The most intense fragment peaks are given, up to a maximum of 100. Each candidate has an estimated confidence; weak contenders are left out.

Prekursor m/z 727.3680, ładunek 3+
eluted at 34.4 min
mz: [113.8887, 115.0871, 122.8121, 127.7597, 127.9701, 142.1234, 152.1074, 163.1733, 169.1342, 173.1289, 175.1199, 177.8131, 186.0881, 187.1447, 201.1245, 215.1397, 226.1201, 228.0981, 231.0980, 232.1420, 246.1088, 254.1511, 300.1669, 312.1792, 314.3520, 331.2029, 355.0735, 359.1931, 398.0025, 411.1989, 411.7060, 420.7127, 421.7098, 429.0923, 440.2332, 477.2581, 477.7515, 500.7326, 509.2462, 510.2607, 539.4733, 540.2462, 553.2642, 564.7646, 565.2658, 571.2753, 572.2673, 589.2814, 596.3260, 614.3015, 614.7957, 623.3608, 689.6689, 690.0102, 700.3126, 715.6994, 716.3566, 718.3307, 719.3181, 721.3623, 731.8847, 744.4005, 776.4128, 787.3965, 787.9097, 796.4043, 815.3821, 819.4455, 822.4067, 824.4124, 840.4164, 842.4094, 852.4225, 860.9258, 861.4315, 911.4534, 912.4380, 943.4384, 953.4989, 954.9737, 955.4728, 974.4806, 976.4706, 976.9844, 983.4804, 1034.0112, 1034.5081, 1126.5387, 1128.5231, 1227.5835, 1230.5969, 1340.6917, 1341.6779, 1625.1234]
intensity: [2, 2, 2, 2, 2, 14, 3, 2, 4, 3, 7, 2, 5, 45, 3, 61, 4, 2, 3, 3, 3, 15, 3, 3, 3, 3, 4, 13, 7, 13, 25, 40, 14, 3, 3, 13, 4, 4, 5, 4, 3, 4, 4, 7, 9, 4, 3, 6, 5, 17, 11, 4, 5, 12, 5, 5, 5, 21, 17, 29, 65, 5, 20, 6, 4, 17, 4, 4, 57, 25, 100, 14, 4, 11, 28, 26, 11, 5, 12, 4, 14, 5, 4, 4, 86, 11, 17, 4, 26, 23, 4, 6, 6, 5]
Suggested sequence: LTGSTEEPQGQVLPM[+15.9949]GVQHR
Estimated probability: 0.99
Other possibilities: none close
Formula: C91H150N28O32S; Calculated monoisotopic mass: 2179.0692 Da; Mass error: +6.0 ppm; Share of listed intensity explained: 63%; Protein match: Coiled-coil domain-containing protein 40 (CCDC40, Q4G0X9)
Annotated peaks: 175.1199 y1 +R, 312.1792 y2 +H, 440.2332 y3 +Q, 596.3260 y5 +GV, 840.4164 y7 +PM[+15.9949], 420.7127 y7 2+, 953.4989 y8 +L, 477.2581 y8 2+, 731.8847 y13 2+, 796.4043 y14 2+ +E, 860.9258 y15 2+ +E, 911.4534 y16 2+ +T, 954.9737 y17 2+ +S, 983.4804 y18 2+ +G, 1034.0112 y19 2+ +T, 689.6689 y19 3+, 215.1397 b2 +LT, 359.1931 b4 +GS, 589.2814 b6 +TE, 718.3307 b7 +E, 815.3821 b8 +P, 943.4384 b9 +Q, 1128.5231 b11 +GQ, 1227.5835 b12 +V, 1340.6917 b13 +L, 787.3965 y14-H2O 2+, 852.4225 y15-NH3 2+, 974.4806 y18-H2O 2+, 254.1511 b3-H2O, 571.2753 b6-H2O, 700.3126 b7-H2O, 187.1447 a2, 721.3623 parent-H2O 3+, 186.0881 QG internal, 226.1201 PQ internal, 228.0981 TGS-H2O internal, 231.0980 TE internal, 246.1088 TGS internal, 411.1989 PQGQ internal, 1034.5081 y19 2+ 13C

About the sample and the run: The biological material was derived from Homo sapiens. Proteolysis: trypsin. For these spectra the fragmentation method was HCD.